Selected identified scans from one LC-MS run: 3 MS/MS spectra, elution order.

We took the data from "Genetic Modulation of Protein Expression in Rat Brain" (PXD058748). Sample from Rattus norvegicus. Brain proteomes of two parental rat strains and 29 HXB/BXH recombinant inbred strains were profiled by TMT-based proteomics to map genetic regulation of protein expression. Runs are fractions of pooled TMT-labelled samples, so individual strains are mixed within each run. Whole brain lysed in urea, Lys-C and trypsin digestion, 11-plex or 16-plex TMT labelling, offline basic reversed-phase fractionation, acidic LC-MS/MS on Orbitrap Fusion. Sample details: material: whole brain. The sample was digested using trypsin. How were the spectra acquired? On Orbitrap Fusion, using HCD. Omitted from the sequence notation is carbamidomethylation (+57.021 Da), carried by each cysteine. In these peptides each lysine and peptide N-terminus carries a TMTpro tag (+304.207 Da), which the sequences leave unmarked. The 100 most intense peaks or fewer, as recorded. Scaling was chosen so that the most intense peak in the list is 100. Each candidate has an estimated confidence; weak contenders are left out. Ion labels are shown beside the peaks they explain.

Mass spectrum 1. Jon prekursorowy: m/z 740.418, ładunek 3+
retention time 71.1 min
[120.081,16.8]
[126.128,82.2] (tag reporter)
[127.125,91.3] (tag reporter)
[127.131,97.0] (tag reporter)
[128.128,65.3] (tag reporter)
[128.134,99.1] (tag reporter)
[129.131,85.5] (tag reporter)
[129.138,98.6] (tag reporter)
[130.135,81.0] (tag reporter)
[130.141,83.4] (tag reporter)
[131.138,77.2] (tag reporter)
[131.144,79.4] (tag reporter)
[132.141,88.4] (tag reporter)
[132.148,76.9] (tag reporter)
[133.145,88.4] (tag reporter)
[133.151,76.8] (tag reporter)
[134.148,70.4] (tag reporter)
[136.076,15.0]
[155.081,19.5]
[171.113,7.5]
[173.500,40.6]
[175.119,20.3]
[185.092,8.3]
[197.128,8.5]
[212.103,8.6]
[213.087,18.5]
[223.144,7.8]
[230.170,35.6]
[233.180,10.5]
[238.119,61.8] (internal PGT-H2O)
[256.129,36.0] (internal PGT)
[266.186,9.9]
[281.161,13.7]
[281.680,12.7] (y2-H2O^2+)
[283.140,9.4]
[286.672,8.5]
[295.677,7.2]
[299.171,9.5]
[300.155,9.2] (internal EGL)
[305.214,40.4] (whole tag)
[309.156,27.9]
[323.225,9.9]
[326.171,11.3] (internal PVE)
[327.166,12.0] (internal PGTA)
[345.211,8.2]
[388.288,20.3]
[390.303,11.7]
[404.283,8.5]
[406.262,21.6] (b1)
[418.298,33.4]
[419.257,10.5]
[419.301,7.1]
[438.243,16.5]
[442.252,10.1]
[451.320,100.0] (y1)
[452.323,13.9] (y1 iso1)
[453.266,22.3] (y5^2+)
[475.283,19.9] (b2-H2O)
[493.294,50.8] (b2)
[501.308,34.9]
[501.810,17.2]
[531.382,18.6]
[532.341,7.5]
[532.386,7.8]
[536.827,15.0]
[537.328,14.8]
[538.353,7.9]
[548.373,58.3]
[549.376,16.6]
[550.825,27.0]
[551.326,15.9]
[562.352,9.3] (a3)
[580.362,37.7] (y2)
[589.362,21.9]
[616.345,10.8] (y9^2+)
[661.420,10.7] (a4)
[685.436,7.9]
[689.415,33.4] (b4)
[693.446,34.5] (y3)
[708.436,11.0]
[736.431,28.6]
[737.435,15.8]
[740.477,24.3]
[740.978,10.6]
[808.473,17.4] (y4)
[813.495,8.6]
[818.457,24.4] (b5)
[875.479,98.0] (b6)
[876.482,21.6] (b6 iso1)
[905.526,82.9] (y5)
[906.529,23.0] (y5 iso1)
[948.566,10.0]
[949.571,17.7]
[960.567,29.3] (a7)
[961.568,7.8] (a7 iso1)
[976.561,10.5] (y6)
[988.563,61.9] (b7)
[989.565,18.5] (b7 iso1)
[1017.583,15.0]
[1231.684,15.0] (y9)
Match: TSPVEGLPGTAPDLEK (confidence 99%)
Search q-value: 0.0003
Protein: Plasma membrane calcium-transporting ATPase 2 (Atp2b2, P11506)
Protein positions: 62-77

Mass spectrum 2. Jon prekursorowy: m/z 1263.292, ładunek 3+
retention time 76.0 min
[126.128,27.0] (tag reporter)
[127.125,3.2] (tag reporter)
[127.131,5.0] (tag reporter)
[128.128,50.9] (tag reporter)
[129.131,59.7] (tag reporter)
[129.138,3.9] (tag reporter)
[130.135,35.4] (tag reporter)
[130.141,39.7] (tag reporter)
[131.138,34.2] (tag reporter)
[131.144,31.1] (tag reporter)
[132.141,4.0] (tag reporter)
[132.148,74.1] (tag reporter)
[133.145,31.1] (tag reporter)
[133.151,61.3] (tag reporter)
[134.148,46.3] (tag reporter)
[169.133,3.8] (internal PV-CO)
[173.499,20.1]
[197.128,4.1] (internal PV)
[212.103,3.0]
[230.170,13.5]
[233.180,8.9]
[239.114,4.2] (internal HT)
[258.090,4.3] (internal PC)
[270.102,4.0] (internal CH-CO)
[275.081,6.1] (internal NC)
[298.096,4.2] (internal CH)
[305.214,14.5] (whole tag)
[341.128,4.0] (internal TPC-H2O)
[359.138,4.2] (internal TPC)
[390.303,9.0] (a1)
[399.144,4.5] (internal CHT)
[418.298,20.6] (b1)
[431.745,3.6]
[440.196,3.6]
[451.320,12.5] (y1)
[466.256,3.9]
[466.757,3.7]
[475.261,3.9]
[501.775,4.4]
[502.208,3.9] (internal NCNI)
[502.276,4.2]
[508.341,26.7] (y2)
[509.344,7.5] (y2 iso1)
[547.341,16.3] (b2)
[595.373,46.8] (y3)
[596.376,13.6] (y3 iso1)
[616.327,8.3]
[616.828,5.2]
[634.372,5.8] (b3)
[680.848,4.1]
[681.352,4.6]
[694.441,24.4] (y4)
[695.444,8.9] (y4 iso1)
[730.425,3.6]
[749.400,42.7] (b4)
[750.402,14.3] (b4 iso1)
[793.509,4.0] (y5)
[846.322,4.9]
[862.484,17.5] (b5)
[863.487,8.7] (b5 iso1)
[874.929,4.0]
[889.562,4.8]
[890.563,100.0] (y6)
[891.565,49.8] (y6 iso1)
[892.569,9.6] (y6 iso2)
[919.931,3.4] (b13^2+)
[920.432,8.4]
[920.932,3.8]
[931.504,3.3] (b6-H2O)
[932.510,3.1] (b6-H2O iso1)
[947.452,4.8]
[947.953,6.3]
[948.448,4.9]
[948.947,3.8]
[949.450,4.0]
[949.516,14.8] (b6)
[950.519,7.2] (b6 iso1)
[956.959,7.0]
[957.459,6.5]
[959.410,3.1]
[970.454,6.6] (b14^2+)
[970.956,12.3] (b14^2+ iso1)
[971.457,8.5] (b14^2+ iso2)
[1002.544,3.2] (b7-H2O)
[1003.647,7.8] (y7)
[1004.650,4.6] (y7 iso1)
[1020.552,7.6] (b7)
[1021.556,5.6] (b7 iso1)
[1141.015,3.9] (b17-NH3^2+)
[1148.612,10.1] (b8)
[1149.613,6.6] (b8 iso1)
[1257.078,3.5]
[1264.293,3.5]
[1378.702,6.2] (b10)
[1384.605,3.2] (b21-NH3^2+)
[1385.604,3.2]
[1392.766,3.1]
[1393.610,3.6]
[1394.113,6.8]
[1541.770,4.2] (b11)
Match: LESDISAQTEYCHTPCTVNCNIPVVSGK (confidence 99%)
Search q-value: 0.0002
Protein: Fibrinogen beta chain (Fgb, P14480)
Protein positions: 200-227

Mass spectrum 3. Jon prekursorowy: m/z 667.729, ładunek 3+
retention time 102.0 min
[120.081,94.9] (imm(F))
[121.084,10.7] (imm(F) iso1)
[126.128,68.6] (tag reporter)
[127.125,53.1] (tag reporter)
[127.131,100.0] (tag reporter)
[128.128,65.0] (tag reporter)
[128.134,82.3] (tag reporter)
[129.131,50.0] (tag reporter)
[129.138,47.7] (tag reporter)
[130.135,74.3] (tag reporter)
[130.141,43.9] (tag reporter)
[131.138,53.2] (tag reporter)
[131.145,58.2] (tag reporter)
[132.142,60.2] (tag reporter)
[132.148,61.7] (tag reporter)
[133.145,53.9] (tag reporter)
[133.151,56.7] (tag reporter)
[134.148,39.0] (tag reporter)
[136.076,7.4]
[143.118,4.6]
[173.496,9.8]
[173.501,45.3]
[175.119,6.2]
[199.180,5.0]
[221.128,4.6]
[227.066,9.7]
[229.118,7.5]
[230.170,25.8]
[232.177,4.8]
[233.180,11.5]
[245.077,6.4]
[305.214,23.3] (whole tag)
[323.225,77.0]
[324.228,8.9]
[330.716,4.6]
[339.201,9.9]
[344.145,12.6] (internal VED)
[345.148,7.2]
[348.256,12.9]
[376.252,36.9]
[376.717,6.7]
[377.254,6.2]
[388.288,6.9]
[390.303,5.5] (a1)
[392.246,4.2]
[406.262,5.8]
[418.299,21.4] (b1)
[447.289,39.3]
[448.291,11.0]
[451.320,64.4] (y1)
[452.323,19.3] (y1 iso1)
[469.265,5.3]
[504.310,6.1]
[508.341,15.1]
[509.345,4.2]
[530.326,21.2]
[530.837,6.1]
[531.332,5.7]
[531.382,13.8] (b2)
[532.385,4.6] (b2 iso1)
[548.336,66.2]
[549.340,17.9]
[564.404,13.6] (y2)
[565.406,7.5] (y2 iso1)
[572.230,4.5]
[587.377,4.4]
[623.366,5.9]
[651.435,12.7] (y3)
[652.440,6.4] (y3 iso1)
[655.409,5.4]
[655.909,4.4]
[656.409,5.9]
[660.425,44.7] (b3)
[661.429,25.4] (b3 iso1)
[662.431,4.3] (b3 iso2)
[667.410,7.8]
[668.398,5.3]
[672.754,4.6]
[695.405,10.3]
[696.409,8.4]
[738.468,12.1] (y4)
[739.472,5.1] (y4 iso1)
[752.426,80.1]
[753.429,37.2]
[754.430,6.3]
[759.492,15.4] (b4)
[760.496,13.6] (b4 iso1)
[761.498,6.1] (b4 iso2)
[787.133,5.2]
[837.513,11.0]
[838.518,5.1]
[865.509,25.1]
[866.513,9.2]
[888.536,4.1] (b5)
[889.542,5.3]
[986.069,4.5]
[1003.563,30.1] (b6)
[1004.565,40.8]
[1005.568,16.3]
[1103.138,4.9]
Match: ILEVEDLFSSLK (confidence 99%)
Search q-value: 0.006
Protein: Protein PALS1 (Pals1, B4F7E7)
Protein positions: 121-132